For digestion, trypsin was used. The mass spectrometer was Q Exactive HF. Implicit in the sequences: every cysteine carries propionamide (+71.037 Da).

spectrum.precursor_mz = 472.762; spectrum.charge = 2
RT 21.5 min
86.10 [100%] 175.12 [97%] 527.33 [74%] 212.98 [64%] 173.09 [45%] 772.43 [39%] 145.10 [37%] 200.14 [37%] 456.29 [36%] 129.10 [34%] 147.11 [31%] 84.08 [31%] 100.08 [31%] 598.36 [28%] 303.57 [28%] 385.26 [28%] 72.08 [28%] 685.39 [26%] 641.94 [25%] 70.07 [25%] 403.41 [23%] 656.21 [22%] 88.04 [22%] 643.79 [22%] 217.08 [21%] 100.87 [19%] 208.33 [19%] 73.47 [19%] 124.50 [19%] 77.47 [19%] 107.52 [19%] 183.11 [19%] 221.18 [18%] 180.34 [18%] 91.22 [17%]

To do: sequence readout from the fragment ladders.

Precursor: m/z 472.762; charge: 2+; neutral mass: 943.509 Da.

For the y series, read from the C-terminus and start from water plus a proton (19.018):
y1 175.12: +156.10 = R
y3 385.26: +210.14 = a gap that could be L/I + P
y4 456.29: +71.03 = A
y5 527.33: +71.04 = A
y6 598.36: +71.03 = A
y7 685.39: +87.03 = S
y8 772.43: +87.04 = S
What remains between the final y ion and the whole peptide (MH+)? 172.09 = a gap that could be A + T

The steps fix <gap 172.09>SSAAA<gap 210.14>R, where a mass stands for residues that they leave open.

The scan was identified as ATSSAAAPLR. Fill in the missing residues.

- AT: calculated 172.085, observed 172.09
- PL: calculated 210.137, observed 210.14
Peptide mass: 943.509 Da (calculated).

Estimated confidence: firm, 99%
Matched peaks: {"70.07": "Imm-P", "86.10": "Imm-L/I", "145.10": "a2", "173.09": "b2", "175.12": "y1", "385.26": "y3", "456.29": "y4", "527.33": "y5", "598.36": "y6", "685.39": "y7", "772.43": "y8"}